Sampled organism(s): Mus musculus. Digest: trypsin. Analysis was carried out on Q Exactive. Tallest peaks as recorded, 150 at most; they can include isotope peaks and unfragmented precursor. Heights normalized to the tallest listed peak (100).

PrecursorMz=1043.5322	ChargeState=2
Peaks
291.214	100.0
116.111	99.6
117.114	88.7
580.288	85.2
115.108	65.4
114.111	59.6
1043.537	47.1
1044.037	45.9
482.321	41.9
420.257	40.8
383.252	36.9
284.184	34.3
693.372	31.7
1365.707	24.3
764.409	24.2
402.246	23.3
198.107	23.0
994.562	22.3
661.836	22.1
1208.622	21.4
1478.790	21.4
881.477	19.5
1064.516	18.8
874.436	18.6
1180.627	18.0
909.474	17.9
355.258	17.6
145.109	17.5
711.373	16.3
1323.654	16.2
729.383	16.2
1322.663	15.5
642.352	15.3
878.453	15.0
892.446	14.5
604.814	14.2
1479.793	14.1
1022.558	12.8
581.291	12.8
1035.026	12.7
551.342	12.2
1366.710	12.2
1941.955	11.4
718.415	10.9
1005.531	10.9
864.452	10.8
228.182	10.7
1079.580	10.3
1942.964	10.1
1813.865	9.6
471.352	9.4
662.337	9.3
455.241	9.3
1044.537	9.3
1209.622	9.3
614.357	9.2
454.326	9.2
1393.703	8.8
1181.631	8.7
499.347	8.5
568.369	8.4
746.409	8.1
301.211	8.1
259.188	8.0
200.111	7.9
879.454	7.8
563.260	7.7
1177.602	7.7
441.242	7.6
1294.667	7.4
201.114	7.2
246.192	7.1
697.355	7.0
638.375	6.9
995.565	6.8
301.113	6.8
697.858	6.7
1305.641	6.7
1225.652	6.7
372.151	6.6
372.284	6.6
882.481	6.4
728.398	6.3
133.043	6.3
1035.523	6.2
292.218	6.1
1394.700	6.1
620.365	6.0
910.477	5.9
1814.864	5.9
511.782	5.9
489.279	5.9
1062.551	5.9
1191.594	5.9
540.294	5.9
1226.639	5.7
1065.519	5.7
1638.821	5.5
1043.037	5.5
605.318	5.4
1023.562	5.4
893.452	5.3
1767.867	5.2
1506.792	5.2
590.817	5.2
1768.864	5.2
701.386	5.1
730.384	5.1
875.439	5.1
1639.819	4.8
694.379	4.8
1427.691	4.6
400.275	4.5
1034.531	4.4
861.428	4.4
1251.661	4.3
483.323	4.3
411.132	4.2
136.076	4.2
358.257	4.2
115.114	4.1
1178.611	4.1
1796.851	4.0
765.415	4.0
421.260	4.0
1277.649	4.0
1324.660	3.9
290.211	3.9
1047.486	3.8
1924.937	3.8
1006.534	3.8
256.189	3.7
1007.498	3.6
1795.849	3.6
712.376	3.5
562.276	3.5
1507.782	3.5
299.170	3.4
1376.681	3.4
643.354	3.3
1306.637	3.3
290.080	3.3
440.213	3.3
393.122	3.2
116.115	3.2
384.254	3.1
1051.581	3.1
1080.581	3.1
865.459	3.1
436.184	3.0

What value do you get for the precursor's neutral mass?
It is 2085.050 Da, since (m/z − 1.00728) × 2 gives that value.

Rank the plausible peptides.
1. [iTRAQ4plex]-RVVC[Carbamidomethyl]SYLGENALC[Carbamidomethyl]EK[iTRAQ4plex]	very high

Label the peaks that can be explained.
reporter 114.111
reporter 115.108
reporter 115.114
reporter 116.111
reporter 116.115
reporter 117.114
imm(C(cam)) 133.043
imm(Y) 136.076
tag ion 145.109
int(C[Carbamidomethyl]E) 290.080
y1 291.214
y1 iso1 292.218
int(NAL) 299.170
int(GEN) 301.113
b1 301.211
int(GENA) 372.151
a2 372.284
b2-NH3 383.252
b2-NH3 iso1 384.254
int(C[Carbamidomethyl]SY-H2O) 393.122
b2 400.275
y2-H2O 402.246
int(C[Carbamidomethyl]SY) 411.132
y2 420.257
y2 iso1 421.260
a3 471.352
b3-NH3 482.321
b3-NH3 iso1 483.323
b3 499.347
b7++ 511.782
b8++ 540.294
y3-H2O 562.276
y3-NH3 563.260
y3 580.288
y3 iso1 581.291
b9++ 604.814
b9++ iso1 605.318
b4-NH3 642.352
b4-NH3 iso1 643.354
b10++ 661.836
b10++ iso1 662.337
y4 693.372
y4 iso1 694.379
b11++ 697.355
b11++ iso1 697.858
a5 718.415
b5-H2O 728.398
b5-NH3 729.383
b5-NH3 iso1 730.384
b5 746.409
y5 764.409
y5 iso1 765.415
y6-NH3 861.428
y6 878.453
y6 iso1 879.454
a6 881.477
a6 iso1 882.481
b6-NH3 892.446
b6-NH3 iso1 893.452
b6 909.474
b6 iso1 910.477
a7 994.562
a7 iso1 995.565
b7-NH3 1005.531
b7-NH3 iso1 1006.534
y7 1007.498
b7 1022.558
b7 iso1 1023.562
precursor-H2O++ 1034.531
precursor-NH3++ 1035.026
precursor-NH3++ iso1 1035.523
precursor++ 1043.537
precursor++ iso1 1044.037
precursor++ iso2 1044.537
y8-NH3 1047.486
a8 1051.581
b8-NH3 1062.551
y8 1064.516
y8 iso1 1065.519
b8 1079.580
b8 iso1 1080.581
y9 1177.602
y9 iso1 1178.611
a9 1180.627
a9 iso1 1181.631
b9-NH3 1191.594
b9 1208.622
b9 iso1 1209.622
a10 1294.667
b10-NH3 1305.641
b10-NH3 iso1 1306.637
b10 1322.663
a11 1365.707
a11 iso1 1366.710
b11-NH3 1376.681
b11 1393.703
b11 iso1 1394.700
y11 1427.691
a12 1478.790
a12 iso1 1479.793
b12 1506.792
y14-H2O 1767.867
y14-H2O iso1 1768.864
b14 1795.849
b14 iso1 1796.851